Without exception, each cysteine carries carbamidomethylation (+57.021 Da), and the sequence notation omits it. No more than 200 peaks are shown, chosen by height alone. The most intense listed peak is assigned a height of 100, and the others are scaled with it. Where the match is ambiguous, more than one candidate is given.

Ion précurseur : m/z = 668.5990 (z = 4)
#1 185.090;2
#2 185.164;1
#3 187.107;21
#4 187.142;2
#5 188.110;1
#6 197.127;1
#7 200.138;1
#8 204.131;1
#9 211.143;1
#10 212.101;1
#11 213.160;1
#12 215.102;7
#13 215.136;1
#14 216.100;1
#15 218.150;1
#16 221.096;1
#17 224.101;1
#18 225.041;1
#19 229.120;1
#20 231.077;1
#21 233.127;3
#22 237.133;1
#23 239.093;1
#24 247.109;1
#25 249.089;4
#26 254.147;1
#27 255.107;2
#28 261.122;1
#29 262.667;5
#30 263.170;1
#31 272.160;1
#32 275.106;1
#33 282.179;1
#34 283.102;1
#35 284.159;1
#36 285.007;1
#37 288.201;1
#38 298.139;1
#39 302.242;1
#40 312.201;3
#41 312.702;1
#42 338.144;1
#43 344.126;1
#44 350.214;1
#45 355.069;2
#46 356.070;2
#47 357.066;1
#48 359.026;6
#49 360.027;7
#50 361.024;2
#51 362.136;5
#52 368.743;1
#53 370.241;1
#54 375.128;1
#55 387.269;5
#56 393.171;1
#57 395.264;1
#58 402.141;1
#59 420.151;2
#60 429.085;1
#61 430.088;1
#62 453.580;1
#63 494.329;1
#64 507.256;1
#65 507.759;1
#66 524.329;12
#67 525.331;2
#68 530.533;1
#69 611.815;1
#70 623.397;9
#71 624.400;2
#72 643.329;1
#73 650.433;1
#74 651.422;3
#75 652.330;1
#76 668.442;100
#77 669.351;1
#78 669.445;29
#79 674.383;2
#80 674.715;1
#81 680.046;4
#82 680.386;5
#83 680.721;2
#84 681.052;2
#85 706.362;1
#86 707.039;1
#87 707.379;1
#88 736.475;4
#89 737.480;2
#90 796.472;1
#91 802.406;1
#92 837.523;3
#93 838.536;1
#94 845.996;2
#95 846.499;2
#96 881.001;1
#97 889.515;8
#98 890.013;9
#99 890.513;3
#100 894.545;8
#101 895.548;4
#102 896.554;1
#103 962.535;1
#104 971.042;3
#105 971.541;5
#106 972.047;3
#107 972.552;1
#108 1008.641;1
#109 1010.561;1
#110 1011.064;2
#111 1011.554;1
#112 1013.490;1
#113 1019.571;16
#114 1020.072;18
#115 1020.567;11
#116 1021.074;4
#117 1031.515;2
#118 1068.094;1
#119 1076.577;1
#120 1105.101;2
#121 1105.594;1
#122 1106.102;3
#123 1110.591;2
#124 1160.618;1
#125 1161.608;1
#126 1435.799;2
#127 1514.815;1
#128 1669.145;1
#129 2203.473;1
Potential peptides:
  DVM(+15.99)TGNPYSVRPETTLGTLVHVLR	firm, 99%
Molecular formula: C116H191N33O37S
Theoretical neutral mass: 2670.3799 Da
Explained intensity: 52%
Bond coverage: 14 of 23
Protein match: CBS domain-containing protein (NITMOv2_3859, A0A0K2GH30)
Location: 86-109
Organism: Nitrospira moscoviensis
Precursor neutral mass: 2670.367 Da
Ions assigned: 185.164 = internal LV-CO, 187.107 = a2, 187.142 = internal TL-CO, 188.110 = a2 M+1, 197.127 = internal TL-H2O, 212.101 = internal NP, 213.160 = internal LV, 215.102 = b2, 215.136 = internal TL, 221.096 = internal M(+15.99)T-CO, 231.077 = internal M(+15.99)T-H2O, 233.127 = internal PY-CO, 237.133 = internal VH, 247.109 = internal VM(+15.99), 249.089 = internal M(+15.99)T, 254.147 = internal TLG-H2O, 261.122 = internal PY, 262.667 = y4(2+), 263.170 = y4(2+) M+1, 272.160 = internal TLG, 288.201 = y2, 298.139 = b3-CH4SO, 312.201 = y5(2+), 312.702 = y5(2+) M+1, 344.126 = b3-H2O, 350.214 = internal LVH, 362.136 = b3, 368.743 = y6(2+), 370.241 = y3-NH3, 387.269 = y3, 420.151 = internal M(+15.99)TGN, 524.329 = y4, 525.331 = y4 M+1, 623.397 = y5, 624.400 = y5 M+1, 680.046 = y18(3+), 680.386 = y18(3+) M+1, 680.721 = y18(3+) M+2, 681.052 = y18(3+) M+3, 736.475 = y6, 737.480 = y6 M+1, 837.523 = y7, 845.996 = y15(2+), 846.499 = y15(2+) M+1, 881.001 = y16-NH3(2+), 889.515 = y16(2+), 890.013 = y16(2+) M+1, 890.513 = y16(2+) M+2, 894.545 = y8, 895.548 = y8 M+1, 896.554 = y8 M+2, 962.535 = y17-NH3(2+), 971.042 = y17(2+), 971.541 = y17(2+) M+1, 972.047 = y17(2+) M+2, 972.552 = y17(2+) M+3, 1010.561 = y18-H2O(2+), 1011.064 = y18-H2O(2+) M+1, 1019.571 = y18(2+), 1020.072 = y18(2+) M+1, 1020.567 = y18(2+) M+2, 1021.074 = y18(2+) M+3, 1105.101 = y20(2+), 1105.594 = y20(2+) M+1, 1106.102 = y20(2+) M+2

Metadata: Species: Nitrospira moscoviensis. Experimental condition: run type: fraction series; strain: M-1; genome: NZ_CP011801.1; material: cells; medium: NOB mineral salts medium with nitrite; setting: membrane bioreactor, steady state; extract: soluble protein fraction, high pH reversed-phase fractionated; fraction: high pH fraction 6. Protein digestion was performed with trypsin. Measurements were performed with Q Exactive as the instrument.